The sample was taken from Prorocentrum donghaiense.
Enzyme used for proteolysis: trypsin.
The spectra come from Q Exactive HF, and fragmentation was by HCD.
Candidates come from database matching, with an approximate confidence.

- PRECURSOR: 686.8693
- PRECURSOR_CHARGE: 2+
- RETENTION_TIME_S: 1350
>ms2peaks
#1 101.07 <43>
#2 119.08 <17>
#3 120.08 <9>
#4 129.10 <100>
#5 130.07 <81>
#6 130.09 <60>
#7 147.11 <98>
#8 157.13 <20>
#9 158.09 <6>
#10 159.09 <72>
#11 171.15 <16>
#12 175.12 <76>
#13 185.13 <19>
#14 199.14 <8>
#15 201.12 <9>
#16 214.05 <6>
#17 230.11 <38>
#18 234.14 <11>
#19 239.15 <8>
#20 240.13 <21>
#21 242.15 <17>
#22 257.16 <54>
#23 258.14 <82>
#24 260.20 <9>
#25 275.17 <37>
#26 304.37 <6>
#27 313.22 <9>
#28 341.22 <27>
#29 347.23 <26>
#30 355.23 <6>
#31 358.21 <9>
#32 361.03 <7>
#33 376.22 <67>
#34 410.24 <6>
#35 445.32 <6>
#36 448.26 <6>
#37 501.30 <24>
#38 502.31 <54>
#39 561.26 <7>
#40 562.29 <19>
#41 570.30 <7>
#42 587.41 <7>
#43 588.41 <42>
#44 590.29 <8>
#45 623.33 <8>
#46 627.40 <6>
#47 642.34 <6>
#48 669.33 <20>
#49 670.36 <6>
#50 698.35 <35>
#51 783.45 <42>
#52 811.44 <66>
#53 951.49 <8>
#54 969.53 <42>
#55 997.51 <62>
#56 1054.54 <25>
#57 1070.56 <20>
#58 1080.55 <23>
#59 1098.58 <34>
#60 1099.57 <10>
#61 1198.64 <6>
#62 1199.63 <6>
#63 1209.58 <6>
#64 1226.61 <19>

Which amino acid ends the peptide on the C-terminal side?
Lysine, symbol K.

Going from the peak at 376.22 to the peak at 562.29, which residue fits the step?
A gap of 186.07 fits tryptophan (W), residue mass 186.08.

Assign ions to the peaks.
y1 147.11; y2 275.17; y3 376.22; y4 562.29; b2 185.13; b5 570.30; b6 698.35; b7 811.44; b8 997.51; b9 1098.58; b10 1226.61; y1-H2O 129.10; y1-NH3 130.09; y2-H2O 257.16; y2-NH3 258.14; y3-H2O 358.21; b9-H2O 1080.55; b10-NH3 1209.58; a2 157.13; a6 670.36; a7 783.45; a8 969.53; a9 1070.56; TQ internal 230.11; QL internal 242.15; Q immonium 101.07; W immonium 159.09

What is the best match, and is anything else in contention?
IADRNQLWTQK [almost certain]